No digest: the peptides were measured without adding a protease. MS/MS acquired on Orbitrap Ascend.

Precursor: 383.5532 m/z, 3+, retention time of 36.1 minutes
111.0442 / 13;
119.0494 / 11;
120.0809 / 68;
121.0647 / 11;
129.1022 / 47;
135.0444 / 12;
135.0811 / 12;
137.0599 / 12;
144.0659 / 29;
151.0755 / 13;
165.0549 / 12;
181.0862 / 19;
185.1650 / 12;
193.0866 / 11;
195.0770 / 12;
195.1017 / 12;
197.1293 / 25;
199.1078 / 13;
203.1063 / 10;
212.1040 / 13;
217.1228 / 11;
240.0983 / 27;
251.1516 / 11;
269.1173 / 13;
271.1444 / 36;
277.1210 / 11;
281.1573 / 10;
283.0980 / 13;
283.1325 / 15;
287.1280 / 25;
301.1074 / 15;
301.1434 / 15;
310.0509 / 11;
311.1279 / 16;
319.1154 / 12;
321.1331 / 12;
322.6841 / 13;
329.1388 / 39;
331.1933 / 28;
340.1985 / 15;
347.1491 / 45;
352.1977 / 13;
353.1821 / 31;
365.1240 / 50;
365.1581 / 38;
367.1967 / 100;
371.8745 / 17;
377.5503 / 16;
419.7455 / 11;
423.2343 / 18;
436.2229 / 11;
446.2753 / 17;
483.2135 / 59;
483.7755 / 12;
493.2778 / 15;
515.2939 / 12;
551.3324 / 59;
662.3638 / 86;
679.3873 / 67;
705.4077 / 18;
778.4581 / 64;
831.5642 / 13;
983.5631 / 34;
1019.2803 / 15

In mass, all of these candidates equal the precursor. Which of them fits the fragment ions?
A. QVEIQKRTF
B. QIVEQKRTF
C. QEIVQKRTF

C
For the b and y ions, the match counts are 5 for A, 5 for B and 7 for C.

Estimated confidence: almost certain, 99%
Interpreted peaks: 662.3638 y5-17; 120.0809 Imm-F; 679.3873 y5; 778.4581 y6; 551.3324 y4; 983.5631 b8; 353.1821 b3-18; 331.1933 y5-18^2+; 240.0983 b2-18; 423.2343 y3; 446.2753 y7^2+; 377.5503 precursor-18^3+; 340.1985 y5^2+; 483.7755 b8-17^2+